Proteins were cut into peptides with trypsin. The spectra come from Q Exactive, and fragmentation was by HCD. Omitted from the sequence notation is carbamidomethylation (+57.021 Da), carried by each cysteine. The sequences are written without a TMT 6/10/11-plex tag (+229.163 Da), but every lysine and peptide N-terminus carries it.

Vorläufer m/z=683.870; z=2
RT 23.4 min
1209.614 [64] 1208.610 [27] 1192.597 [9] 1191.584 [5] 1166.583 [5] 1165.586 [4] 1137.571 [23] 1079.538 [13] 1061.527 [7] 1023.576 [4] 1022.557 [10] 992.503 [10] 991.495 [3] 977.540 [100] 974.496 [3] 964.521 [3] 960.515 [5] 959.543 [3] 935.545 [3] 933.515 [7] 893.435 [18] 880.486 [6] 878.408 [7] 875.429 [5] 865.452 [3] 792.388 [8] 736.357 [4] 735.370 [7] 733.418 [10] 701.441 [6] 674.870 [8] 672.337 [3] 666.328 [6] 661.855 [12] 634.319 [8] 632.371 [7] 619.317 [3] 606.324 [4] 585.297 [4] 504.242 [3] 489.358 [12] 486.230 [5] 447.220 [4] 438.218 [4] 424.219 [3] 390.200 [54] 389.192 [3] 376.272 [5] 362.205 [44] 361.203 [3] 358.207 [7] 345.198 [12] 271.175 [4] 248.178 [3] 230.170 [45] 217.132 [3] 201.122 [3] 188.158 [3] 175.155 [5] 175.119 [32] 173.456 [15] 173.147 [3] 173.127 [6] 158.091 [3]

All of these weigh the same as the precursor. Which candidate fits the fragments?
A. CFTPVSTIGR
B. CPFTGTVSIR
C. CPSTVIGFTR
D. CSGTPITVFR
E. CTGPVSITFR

B.

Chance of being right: 99%
Labelled peaks: y1-NH3 158.091, int TV-CO 173.127, y1 175.119, int TV 201.122, intact tag 230.170, y2-NH3 271.175, y3-NH3 358.207, a1 362.205, b1 390.200, int PFTGT 504.242, a3 606.324, y6 632.371, b3 634.319, precursor-H2O 2+ 674.870, y7 733.418, b4 735.370, b5 792.388, b6-H2O 875.429, y8 880.486, b6 893.435, y9-NH3 960.515, b7-H2O 974.496, y9 977.540, b7 992.503, b8-H2O 1061.527, b8 1079.538